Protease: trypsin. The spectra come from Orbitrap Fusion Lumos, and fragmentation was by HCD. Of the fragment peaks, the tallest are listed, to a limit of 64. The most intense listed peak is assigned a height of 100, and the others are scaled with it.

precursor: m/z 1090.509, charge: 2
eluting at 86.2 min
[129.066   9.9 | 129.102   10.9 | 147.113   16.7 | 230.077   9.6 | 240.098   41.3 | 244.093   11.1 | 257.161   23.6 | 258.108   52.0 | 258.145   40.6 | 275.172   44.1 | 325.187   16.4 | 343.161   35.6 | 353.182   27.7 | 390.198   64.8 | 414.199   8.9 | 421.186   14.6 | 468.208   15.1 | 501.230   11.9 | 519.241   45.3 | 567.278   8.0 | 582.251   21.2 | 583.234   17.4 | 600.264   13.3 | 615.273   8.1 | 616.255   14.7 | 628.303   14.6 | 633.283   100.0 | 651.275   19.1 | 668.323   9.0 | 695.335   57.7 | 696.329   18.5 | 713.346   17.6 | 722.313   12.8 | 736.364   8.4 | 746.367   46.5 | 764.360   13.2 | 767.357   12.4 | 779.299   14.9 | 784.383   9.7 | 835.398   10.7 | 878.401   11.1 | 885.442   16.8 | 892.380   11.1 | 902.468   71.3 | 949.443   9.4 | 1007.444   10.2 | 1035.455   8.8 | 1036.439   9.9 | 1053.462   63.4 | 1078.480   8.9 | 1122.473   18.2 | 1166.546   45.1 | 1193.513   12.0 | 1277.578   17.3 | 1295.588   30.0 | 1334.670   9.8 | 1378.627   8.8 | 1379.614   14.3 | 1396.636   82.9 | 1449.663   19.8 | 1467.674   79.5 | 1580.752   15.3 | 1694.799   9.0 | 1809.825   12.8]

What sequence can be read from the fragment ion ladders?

Precursor record: m/z 1090.509 | charge 2+ | neutral mass 2179.003 Da.

Reading from the C-terminal end, the y series starts at water plus a proton (19.018):
y1 147.113: +128.095 = K
y2 275.172: +128.059 = Q
y3 390.198: +115.026 = D
y4 519.241: +129.043 = E
y5 633.283: +114.042 = N
y6 746.367: +113.084 = L/I
y7 902.468: +156.101 = R
y8 1053.462: +150.994 = C(+47.98)
y9 1166.546: +113.084 = L/I
y10 1295.588: +129.042 = E
y11 1396.636: +101.048 = T
y12 1467.674: +71.038 = A
y13 1580.752: +113.078 = L/I
y14 1694.799: +114.047 = N
y15 1809.825: +115.026 = D
Spacing between the final y ion and MH+: 370.19 = an unresolved gap

b series | from N-terminus | start H+ (1.007):
b2 258.108: +257.101 = a gap that could be A + W, or C(+57.02) + P, or E + Q
b? 600.264: +342.156 = an unresolved gap
b? 713.346: +113.082 = L/I
b? 784.383: +71.037 = A

Across the two ladders, b 258.108 to the complement of y 1809.825: 113.09 = L/I

From these steps alone: {257.101}LDNLATELC(triox)RLNEDQK. Read L as L or I.

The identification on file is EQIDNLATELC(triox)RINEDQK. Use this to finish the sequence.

257.101 = EQ (calculated 257.101)
Peptide mass: 2179.006 Da (calculated).

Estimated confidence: 0.90
Peaks accounted for:
  129.102 y1-H2O
  147.113 y1
  230.077 int. DN
  240.098 b2-H2O
  244.093 int. NE
  257.161 y2-H2O
  258.108 b2
  258.145 y2-NH3
  275.172 y2
  343.161 int. IDN
  353.182 b3-H2O
  390.198 y3
  414.199 int. DNLA
  421.186 int. LC(triox)R
  468.208 b4-H2O
  501.230 y4-H2O
  519.241 y4
  582.251 b5-H2O
  583.234 b5-NH3
  600.264 b5
  615.273 y5-H2O
  616.255 y5-NH3
  633.283 y5
  695.335 b6-H2O
  713.346 b6
  746.367 y6
  767.357 b7-NH3
  784.383 b7
  902.468 y7
  1035.455 y8-H2O
  1036.439 y8-NH3
  1053.462 y8
  1166.546 y9
  1277.578 y10-H2O
  1295.588 y10
  1378.627 y11-H2O
  1379.614 y11-NH3
  1396.636 y11
  1449.663 y12-H2O
  1467.674 y12
  1580.752 y13
  1694.799 y14
  1809.825 y15